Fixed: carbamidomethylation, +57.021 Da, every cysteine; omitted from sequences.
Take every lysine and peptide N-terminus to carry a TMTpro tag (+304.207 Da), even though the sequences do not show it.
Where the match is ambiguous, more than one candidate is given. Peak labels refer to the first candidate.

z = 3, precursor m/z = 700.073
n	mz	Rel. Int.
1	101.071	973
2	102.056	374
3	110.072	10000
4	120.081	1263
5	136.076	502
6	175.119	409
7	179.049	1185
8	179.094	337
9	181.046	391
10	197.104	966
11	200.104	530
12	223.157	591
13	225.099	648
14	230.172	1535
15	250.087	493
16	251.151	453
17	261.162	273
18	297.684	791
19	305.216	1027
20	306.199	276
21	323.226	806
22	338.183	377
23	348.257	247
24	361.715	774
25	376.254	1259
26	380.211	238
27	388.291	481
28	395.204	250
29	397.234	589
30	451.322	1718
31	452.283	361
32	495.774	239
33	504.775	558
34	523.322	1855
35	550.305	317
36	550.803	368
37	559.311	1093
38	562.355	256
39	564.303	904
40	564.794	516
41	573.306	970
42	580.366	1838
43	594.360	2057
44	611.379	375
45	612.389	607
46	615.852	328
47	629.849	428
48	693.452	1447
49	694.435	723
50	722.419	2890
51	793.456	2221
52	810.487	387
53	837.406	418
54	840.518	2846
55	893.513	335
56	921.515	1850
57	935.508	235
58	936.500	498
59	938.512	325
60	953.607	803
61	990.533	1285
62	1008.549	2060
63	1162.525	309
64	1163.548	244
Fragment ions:
- y1 +K, 451.32
- y2 +E, 580.37
- y3 +I, 693.45
- y4 +F, 840.52
- y5 +I, 953.61
- b1 +A, 376.25
- b2 +F, 523.32
- b3 +A, 594.36
- b4 +Q, 722.42
- b5 +A, 793.46
- b6 +Q, 921.52
- b7 +S, 1008.55
- b8++ +H, 573.31
- b9++ +I, 629.85
- y2-H2O, 562.36
- b7-H2O, 990.53
- b8-H2O++, 564.30
- b8-NH3++, 564.79
- a1, 348.26
- SH-CO internal, 197.10
- AQ internal, 200.10
- HI-CO internal, 223.16
- SH internal, 225.10
- HI internal, 251.15
- IF internal, 261.16
- SHI internal, 338.18
- imm Q, 101.07
- imm E, 102.06
- imm H, 110.07
- imm F, 120.08
- tag ion, 305.22
Peptide: AFAQAQSHIFIEK (near certain, 99%)
Modifications: only the fixed ones
Matched intensity: 73%
Bond coverage: 12 of 12
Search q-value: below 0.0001
Protein: Pregnancy zone protein (Pzp, Q61838)
Neutral mass: 2097.197 Da
Order taken from the database: none

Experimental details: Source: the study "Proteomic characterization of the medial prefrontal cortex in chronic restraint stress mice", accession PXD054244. The sample derives from Mus musculus. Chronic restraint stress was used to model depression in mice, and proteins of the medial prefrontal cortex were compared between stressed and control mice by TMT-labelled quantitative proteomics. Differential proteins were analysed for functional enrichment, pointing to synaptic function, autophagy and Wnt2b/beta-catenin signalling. Conditions of this sample: material: medial prefrontal cortex. Protein digestion was performed with trypsin. Instrument for these spectra: Orbitrap Fusion Lumos.